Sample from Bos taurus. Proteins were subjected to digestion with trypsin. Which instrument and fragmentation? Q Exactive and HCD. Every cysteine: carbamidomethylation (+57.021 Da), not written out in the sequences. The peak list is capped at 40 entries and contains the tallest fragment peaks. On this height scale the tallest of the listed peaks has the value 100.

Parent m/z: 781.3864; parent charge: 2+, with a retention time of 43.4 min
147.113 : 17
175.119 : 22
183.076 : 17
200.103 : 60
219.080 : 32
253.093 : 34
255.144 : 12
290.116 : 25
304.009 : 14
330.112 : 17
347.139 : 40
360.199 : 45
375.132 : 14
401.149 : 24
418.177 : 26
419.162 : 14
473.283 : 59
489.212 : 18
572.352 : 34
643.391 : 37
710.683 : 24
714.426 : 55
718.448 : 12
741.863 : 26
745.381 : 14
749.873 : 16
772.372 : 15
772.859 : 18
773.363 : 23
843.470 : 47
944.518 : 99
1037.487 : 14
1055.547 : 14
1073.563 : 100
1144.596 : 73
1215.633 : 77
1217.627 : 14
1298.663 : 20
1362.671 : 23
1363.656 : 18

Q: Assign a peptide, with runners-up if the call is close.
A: AQM[Oxidation]AAETEAAVLGQR
How sure: 99%
Not ruled out: n/a

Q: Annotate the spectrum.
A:
| m/z | ion |
|---|---|
| 175.119 | y1 |
| 183.076 | b2-NH3 |
| 200.103 | b2 |
| 219.080 | int(M[Oxidation]A) |
| 290.116 | int(M[Oxidation]AA) |
| 330.112 | b3-NH3 |
| 347.139 | b3 |
| 360.199 | y3 |
| 401.149 | b4-NH3 |
| 418.177 | b4 |
| 419.162 | int(M[Oxidation]AAE) |
| 473.283 | y4 |
| 489.212 | b5 |
| 572.352 | y5 |
| 643.391 | y6 |
| 714.426 | y7 |
| 843.470 | y8 |
| 944.518 | y9 |
| 1055.547 | y10-H2O |
| 1073.563 | y10 |
| 1144.596 | y11 |
| 1215.633 | y12 |
| 1298.663 | y13-CH4SO |
| 1362.671 | y13 |

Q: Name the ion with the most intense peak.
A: What appears at m/z 1073.563 is y10, namely the last 10 residues (ETEAAVLGQR), charge 1+.

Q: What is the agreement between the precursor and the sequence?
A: By calculation the m/z is 781.3856, which means an error of +1.1 ppm.